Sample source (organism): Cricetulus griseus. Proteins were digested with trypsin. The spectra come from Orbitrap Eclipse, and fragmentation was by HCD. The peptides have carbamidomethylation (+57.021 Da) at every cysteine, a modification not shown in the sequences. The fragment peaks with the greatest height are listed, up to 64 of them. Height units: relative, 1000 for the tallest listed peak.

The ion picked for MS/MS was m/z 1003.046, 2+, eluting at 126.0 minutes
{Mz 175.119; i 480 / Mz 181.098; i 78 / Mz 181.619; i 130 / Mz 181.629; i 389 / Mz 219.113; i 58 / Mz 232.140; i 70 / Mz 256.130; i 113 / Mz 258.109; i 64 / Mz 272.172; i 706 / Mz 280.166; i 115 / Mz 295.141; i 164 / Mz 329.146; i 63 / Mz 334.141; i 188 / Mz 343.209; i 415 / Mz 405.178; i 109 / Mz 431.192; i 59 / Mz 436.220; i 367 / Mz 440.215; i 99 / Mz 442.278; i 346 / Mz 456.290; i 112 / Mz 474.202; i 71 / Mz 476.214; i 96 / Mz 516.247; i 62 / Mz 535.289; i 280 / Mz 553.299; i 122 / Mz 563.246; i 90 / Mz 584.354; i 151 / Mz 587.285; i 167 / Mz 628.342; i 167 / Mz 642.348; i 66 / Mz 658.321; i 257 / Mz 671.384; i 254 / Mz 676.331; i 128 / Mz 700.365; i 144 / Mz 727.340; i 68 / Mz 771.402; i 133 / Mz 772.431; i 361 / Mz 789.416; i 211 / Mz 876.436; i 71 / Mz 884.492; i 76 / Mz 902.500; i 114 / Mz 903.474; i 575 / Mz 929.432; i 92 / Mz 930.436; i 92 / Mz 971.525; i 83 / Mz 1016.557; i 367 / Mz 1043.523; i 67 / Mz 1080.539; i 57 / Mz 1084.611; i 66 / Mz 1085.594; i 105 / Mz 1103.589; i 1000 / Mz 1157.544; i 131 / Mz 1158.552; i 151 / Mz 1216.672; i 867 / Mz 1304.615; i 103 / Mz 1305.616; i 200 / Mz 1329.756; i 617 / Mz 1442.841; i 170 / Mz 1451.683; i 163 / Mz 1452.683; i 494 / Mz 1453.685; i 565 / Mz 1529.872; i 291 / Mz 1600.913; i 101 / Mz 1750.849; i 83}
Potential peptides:
1) FADAASLLLSLMTSQIAPR [99%]
Modifications: none
Molecular formula: C89H149N23O27S
Calculated monoisotopic mass: 2004.0714 Da
Cleavages seen: 17 of 18
Peak labels: 1103.589 [y10], 1216.672 [y11], 272.172 [y2], 1329.756 [y12], 903.474 [y8], 175.119 [y1], 343.209 [y3], 1016.557 [y9], 772.431 [y7], 1529.872 [y14], 658.321 [b7-H2O], 671.384 [y6], 789.416 [b8], 334.141 [b3], 1442.841 [y13], 584.354 [y5], 771.402 [b8-H2O], 676.331 [b7], 902.500 [b9], 456.290 [y4], 405.178 [b4], 1600.913 [y15], 476.214 [b5], 563.246 [b6], 971.525 [b10-H2O], 884.492 [b9-H2O], 1084.611 [b11-H2O], 258.109 [int. ADA], 329.146 [int. ADAA], 219.113 [b2]